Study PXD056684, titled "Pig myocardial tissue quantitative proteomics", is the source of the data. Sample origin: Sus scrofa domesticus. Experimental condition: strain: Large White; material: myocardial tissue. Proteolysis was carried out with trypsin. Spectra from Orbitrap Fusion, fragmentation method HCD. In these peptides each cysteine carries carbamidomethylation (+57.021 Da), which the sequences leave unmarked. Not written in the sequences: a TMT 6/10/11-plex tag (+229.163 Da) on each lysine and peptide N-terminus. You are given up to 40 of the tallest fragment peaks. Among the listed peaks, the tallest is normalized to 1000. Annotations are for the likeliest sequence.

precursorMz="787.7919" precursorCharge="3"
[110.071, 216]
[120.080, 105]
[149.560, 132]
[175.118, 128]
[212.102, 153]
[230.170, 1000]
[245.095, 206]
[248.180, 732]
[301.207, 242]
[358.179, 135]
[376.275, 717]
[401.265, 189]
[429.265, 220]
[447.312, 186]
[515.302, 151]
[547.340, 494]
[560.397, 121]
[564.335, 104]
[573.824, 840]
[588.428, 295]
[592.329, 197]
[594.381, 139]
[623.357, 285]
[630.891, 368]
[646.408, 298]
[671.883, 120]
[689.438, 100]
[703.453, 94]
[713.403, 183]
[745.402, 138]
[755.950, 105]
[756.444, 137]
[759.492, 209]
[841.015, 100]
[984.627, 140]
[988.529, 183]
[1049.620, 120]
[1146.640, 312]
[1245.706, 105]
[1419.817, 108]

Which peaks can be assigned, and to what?
376.275 y1 +K, 547.340 y3 +GN, 646.408 y4 +V, 759.492 y5 +L, 401.265 b3(2+) +VKD, 1146.640 b6 +TED, 573.824 b6(2+), 1245.706 b7 +V, 623.357 b7(2+), 671.883 b8(2+) +P, 745.402 b9(2+) +M[Oxidation], 358.179 PM[Oxidation]I internal, 230.170 tag ion

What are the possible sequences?
1) VKDTEDVPM[Oxidation]ILVGNK - very strong

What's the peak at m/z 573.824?
The peak at m/z 573.824 is b6(2+): the first 6 residues (VKDTED), charge 2+.

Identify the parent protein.
small monomeric GTPase (RAP1A, A0A8D0JE49), residues 103 to 117.

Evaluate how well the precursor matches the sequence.
Theoretical m/z 787.7937; mass error -2.3 ppm.